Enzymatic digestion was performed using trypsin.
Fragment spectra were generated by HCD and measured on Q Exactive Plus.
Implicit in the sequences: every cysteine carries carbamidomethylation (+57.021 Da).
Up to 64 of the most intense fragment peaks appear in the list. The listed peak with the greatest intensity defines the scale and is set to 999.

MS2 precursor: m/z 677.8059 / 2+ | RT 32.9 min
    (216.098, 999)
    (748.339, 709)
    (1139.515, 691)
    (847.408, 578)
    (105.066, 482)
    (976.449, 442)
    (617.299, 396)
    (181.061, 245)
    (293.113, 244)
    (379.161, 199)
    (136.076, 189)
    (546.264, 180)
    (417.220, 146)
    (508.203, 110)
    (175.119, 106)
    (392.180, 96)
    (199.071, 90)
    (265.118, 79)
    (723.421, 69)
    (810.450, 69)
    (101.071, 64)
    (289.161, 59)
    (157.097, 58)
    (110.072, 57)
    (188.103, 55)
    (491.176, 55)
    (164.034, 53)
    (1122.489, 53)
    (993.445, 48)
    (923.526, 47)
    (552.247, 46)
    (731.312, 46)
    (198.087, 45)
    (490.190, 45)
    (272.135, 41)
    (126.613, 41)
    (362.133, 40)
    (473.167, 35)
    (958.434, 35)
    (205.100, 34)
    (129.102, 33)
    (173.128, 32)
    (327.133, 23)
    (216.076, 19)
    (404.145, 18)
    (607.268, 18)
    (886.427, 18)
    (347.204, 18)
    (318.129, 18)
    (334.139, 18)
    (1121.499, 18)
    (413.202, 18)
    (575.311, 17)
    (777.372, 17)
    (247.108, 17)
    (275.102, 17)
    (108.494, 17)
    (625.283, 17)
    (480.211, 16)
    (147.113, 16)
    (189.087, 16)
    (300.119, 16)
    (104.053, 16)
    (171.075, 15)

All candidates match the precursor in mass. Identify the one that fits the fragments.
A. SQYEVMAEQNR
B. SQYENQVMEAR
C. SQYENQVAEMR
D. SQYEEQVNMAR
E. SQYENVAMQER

SQYEVMAEQNR, candidate A. Looking at matched b and y ions, we get 13 for A, 7 for B, 7 for C, 7 for D and 7 for E.

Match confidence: 0.99
What each peak is: 175.119 = y1 | 289.161 = y2 | 417.220 = y3 | 546.264 = y4 | 617.299 = y5 | 748.339 = y6 | 847.408 = y7 | 976.449 = y8 | 1139.515 = y9 | 216.098 = b2 | 379.161 = b3 | 508.203 = b4 | 607.268 = b5 | 272.135 = y2-NH3 | 731.312 = y6-NH3 | 958.434 = y8-H2O | 480.211 = y8-NH3^2+ | 1121.499 = y9-H2O | 1122.489 = y9-NH3 | 625.283 = y10-H2O^2+ | 198.087 = b2-H2O | 199.071 = b2-NH3 | 362.133 = b3-NH3 | 490.190 = b4-H2O | 491.176 = b4-NH3 | 188.103 = a2 | 265.118 = internal YE-CO | 275.102 = internal YE-H2O | 293.113 = internal YE | 392.180 = internal YEV | 101.071 = Q immonium | 104.053 = M immonium | 136.076 = Y immonium